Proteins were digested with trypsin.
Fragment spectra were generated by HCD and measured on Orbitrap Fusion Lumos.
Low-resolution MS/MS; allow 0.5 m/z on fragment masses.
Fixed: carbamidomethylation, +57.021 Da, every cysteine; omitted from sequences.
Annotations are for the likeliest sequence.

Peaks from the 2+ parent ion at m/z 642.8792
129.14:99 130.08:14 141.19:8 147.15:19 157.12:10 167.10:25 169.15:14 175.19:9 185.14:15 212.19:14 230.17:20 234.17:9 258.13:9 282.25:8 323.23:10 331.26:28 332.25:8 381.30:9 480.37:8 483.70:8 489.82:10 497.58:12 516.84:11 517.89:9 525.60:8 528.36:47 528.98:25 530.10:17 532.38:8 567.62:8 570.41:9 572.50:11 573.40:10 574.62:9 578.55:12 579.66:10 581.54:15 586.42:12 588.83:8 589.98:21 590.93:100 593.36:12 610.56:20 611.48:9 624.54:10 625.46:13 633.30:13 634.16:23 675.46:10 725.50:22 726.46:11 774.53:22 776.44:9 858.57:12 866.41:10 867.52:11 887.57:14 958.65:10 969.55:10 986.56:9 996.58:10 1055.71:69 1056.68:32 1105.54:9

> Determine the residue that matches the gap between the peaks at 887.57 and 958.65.
gap=71.08; residue=alanine (A); residue mass=71.04

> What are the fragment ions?
147.15 y1+, 234.17 y2+, 331.26 y3+, 675.46 y6+, 774.53 y7+, 887.57 y8+, 958.65 y9+, 1055.71 y10+, 528.36 y10++, 230.17 b2+, 610.56 b6+, 129.14 y1-H2O+, 212.19 b2-H2O+, 381.30 b4-NH3+, 634.16 precursor-H2O++, 611.48 b6+ 13C, 1056.68 y10+ 13C

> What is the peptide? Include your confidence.
TKPAIVTKDPSK
Assignment confidence: near certain, 99%

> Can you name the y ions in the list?
y1, y2, y3, y6, y7, y8, y9 and y10.

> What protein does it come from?
Opine dehydrogenase domain-containing protein (A0A913Y5M4), residues 72 to 83.

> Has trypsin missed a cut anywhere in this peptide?
The count is 1, after K8.